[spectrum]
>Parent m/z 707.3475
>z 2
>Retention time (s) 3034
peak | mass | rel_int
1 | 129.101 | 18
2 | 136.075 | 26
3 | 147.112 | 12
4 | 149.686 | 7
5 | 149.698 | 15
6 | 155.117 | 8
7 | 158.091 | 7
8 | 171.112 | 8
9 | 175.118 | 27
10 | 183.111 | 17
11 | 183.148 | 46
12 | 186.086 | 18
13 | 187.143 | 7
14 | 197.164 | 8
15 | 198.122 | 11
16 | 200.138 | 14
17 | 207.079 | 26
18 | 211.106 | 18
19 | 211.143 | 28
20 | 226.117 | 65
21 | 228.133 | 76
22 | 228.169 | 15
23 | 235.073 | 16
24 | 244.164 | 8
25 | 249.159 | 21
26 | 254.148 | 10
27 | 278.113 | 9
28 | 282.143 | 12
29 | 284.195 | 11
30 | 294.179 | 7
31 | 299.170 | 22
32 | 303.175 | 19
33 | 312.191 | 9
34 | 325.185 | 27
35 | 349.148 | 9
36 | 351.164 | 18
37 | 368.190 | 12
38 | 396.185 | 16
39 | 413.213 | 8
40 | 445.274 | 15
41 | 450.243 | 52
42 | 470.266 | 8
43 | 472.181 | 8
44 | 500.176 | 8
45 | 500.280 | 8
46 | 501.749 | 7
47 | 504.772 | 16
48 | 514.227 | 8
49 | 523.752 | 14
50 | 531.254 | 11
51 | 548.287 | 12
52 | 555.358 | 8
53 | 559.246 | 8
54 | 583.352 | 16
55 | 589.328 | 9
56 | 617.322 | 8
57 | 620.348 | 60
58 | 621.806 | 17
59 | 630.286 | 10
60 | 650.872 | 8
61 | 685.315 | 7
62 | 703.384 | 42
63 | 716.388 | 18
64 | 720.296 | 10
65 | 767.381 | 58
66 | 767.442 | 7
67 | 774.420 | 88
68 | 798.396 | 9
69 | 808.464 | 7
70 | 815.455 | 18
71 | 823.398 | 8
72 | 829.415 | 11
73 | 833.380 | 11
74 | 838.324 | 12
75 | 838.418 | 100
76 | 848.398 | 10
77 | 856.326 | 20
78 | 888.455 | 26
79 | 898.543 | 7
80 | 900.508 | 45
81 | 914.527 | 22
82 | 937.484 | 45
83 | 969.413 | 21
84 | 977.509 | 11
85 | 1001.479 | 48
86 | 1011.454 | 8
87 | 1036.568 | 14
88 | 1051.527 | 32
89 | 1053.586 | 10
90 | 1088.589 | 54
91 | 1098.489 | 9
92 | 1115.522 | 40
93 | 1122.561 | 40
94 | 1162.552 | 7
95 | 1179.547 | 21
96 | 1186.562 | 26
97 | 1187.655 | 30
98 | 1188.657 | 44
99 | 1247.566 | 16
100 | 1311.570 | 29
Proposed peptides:
#1 LNANYAM[Oxidation]GIFQR: 99%
Modified residues: oxidation on M7 | Mass error: -4.7 ppm | Backbone bonds with an ion: 9 of 11 | Neutral mass: 1412.680 Da | Order not fixed by the main ion series: L1-N2, G8-I9
Fragment ions: 838.42 [y_7]; 774.42 [y_7-CH4SO]; 228.13 [b_2]; 620.35 [y_5]; 767.38 [y_6]; 450.24 [y_3]; 1001.48 [y_8]; 937.48 [y_8-CH4SO]; 703.38 [y_6-CH4SO]; 1115.52 [y_9]; 1122.56 [y_10-CH4SO]; 1051.53 [y_9-CH4SO]; 175.12 [y_1]; 136.08 [immonium Y]; 1186.56 [y_10]; 299.17 [b_3]; 303.18 [y_2]; 211.11 [b_2-NH3]; 396.19 [b_4-NH3]; 200.14 [a_2]; 282.14 [b_3-NH3]; 630.29 [b_6-NH3]; 1098.49 [y_9-NH3]; 349.15 [internal ANY]; 413.21 [b_4]; 559.25 [b_5-NH3]; 158.09 [y_1-NH3]

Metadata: The peptides come from proteins digested with trypsin. Spectra were acquired by HCD fragmentation; the instrument was Orbitrap Fusion Lumos.